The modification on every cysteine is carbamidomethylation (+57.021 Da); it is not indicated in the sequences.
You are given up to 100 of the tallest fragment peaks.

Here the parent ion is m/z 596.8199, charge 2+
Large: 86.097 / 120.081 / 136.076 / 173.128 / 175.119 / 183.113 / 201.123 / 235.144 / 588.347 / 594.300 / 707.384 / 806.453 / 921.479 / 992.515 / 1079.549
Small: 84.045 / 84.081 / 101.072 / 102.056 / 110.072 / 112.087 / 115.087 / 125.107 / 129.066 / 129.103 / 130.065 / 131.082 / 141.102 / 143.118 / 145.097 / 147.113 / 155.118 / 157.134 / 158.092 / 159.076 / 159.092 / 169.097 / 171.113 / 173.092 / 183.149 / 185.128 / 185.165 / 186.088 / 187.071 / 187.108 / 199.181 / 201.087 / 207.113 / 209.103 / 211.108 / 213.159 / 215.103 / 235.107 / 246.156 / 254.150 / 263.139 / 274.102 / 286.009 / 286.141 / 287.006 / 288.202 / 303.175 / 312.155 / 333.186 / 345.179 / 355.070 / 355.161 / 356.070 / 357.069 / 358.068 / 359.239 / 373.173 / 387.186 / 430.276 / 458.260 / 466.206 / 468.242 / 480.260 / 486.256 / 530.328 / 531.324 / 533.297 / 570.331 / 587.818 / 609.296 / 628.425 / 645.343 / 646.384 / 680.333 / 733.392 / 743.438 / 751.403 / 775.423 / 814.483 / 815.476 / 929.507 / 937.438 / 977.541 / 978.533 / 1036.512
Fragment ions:
* 175.119 = y1
* 246.156 = y2
* 333.186 = y3
* 480.260 = y4
* 594.300 = y5
* 707.384 = y6
* 806.453 = y7
* 921.479 = y8
* 992.515 = y9
* 1079.549 = y10
* 201.123 = b2
* 387.186 = b4
* 486.256 = b5
* 158.092 = y1-NH3
* 183.113 = b2-H2O
* 254.150 = b3-H2O
* 468.242 = b5-H2O
* 173.128 = a2
* 458.260 = a5
* 587.818 = precursor-H2O(2+)
* 131.082 = SA-CO internal
* 159.076 = SA internal
* 185.165 = VI-CO internal
* 187.071 = AD internal
* 187.108 = DV-CO internal
* 207.113 = FS-CO internal
* 213.159 = VI internal
* 215.103 = DV internal
* 235.107 = FS internal
* 274.102 = SAD internal
* 286.141 = ADV internal
* 373.173 = SADV internal
* 86.097 = imm L/I
* 112.087 = imm R-NH3
* 120.081 = imm F
Ranking:
* LSADVINFSAR - 99%
PTMs: none; Monoisotopic mass: 1191.6248 Da; Precursor mass error: +0.4 ppm; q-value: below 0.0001; Species: Frankia alni; Stretches of unproven order: none

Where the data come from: The sample analysed here came from Frankia alni ACN14a. Experimental condition: strain: ACN14a. The enzyme used for digestion was trypsin. These spectra were measured on Q Exactive.